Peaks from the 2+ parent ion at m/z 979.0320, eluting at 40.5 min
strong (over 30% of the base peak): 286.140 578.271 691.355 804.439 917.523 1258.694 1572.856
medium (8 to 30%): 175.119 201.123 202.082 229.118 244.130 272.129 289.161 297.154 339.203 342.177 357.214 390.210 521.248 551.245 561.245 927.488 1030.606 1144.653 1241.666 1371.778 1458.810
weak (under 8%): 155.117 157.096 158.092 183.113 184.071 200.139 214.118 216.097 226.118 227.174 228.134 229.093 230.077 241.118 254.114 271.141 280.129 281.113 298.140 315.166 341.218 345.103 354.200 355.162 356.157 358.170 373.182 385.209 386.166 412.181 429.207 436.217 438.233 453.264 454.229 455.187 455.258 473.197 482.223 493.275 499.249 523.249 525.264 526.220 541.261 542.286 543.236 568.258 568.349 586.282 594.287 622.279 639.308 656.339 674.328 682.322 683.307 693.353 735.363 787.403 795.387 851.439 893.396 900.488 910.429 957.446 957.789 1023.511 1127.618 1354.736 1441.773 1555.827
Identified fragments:
* 157.096 = internal-GV
* 158.092 = y1-NH3
* 175.119 = y1
* 184.071 = internal-NS-H2O
* 200.139 = internal-LN-CO
* 201.123 = a2
* 202.082 = internal-NS
* 214.118 = internal-VN
* 216.097 = internal-TN
* 227.174 = internal-IL
* 228.134 = internal-LN
* 229.093 = internal-NN
* 229.118 = b2
* 271.141 = internal-GVN
* 286.140 = b3
* 289.161 = y2
* 297.154 = internal-NSL-H2O
* 315.166 = internal-NSL
* 341.218 = internal-NIL
* 342.177 = internal-LNN
* 357.214 = a4
* 358.170 = internal-GVNS
* 373.182 = y3-NH3
* 385.209 = b4
* 386.166 = internal-DGVN
* 390.210 = y3
* 429.207 = internal-NSLN
* 455.258 = internal-LNNI
* 482.223 = b5-NH3
* 499.249 = b5
* 521.248 = y4
* 561.245 = y5-NH3
* 578.271 = y5
* 586.282 = b6
* 674.328 = y6-NH3
* 691.355 = y6
* 804.439 = y7
* 900.488 = y8-NH3
* 910.429 = b9-NH3
* 917.523 = y8
* 1023.511 = b10-NH3
* 1030.606 = y9
* 1127.618 = y10-NH3
* 1144.653 = y10
* 1241.666 = y11-NH3
* 1258.694 = y11
* 1371.778 = y12
* 1441.773 = y13-NH3
* 1458.810 = y13
* 1555.827 = y14-NH3
* 1572.856 = y14
Interpretation: IDGVNSLNNILLIGMTNR
Est. probability: 0.99
Other possibilities: -
Formula: C83H145N25O27S
Calculated monoisotopic mass: 1956.0462 Da
Error: +1.6 ppm
Share of listed intensity explained: 77%
Backbone bonds with an ion: 16 of 17
Observed mass: 1956.049 Da

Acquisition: Origin (species): Plasmodium falciparum 3D7. Sample details: genotype: episomal PfRbx1-myc expression; treatment: Myc-Trap immunoprecipitation; extract: anti-Myc immunoprecipitate eluate. The peptides result from digestion with trypsin. Instrument: Q Exactive HF; fragmentation: HCD.